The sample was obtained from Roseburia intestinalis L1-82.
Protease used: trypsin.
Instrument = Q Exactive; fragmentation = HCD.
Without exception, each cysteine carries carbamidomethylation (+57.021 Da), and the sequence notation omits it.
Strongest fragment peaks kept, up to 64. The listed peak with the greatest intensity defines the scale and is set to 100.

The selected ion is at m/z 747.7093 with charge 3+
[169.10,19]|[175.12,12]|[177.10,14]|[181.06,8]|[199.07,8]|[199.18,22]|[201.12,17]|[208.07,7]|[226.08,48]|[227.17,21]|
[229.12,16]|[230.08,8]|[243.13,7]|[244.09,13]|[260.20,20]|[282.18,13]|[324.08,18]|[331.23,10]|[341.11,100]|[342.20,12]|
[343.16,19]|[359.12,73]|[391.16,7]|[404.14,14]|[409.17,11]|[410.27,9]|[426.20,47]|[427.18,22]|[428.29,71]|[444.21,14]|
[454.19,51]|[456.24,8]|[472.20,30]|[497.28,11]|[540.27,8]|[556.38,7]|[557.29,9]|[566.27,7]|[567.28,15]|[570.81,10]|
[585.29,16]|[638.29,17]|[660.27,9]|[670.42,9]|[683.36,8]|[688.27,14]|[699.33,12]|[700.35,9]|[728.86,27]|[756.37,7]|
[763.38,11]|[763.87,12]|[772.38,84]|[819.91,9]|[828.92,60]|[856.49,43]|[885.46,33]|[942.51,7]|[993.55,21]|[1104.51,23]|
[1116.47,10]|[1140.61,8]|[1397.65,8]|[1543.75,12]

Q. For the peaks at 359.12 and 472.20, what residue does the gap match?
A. The distance between the peaks is 113.08, which fits the residue mass of leucine or isoleucine (L/I), 113.08.

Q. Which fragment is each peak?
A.
260.20	y2 +IK
331.23	y3 +A
428.29	y4 +P
556.38	y5 +K
670.42	y6 +N
856.49	y8 +GE
993.55	y9 +H
497.28	y9^2
1140.61	y10 +F
570.81	y10^2
700.35	y13^2 +GSD
728.86	y14^2 +G
1543.75	y15 +S
772.38	y15^2
828.92	y16^2 +I
885.46	y17^2 +L
244.09	b2 +EN
359.12	b3 +D
472.20	b4 +L
585.29	b5 +L
410.27	y4-18
763.38	y15-18^2
763.87	y15-17^2
819.91	y16-18^2
226.08	b2-18
341.11	b3-18
454.19	b4-18
567.28	b5-18
444.21	a4
557.29	a5
169.10	int PA
199.18	int LL-28
201.12	int IS
227.17	int LL
229.12	int DL
230.08	int ND
282.18	int PAI
342.20	int DLL
343.16	int NDL
456.24	int NDLL

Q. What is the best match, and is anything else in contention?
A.
#1 ENDLLISGGSDFHGENKPAIK, probability 99%

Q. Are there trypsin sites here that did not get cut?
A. None.

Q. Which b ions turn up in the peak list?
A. b2, b3, b4 and b5.